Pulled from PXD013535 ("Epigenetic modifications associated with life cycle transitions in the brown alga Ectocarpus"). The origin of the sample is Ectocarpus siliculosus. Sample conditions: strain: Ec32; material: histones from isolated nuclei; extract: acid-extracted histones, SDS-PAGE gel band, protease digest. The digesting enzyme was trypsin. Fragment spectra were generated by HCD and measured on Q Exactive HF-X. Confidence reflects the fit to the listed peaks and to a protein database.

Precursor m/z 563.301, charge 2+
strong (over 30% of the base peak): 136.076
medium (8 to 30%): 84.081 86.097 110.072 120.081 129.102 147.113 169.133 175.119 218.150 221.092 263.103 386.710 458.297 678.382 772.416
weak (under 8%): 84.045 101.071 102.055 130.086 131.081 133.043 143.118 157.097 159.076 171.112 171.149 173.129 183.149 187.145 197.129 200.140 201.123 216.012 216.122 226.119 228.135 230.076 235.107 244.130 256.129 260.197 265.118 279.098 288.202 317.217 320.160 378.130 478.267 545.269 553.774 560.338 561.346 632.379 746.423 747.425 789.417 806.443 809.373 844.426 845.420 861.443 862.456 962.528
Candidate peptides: {"YGVQGYPTIK": "99%"}
Modified residues: none
Intensity explained: 52%
Bond coverage: 7 of 9
From protein: Thioredoxin domain-containing protein (Esi_0538_0003, D8LPV4)
Residues: 78-87
Annotation: 84.045 = imm. Q-NH3, 84.081 = imm. K-NH3, 86.097 = imm. L/I, 101.071 = imm. Q, 129.102 = y1-H2O, 130.086 = y1-NH3, 136.076 = imm. Y, 147.113 = y1, 157.097 = internal GV, 200.140 = internal VQ-CO, 221.092 = b2, 228.135 = internal VQ, 260.197 = y2, 320.160 = b3, 458.297 = y4, 678.382 = y6, 789.417 = y7-NH3, 806.443 = y7, 962.528 = y9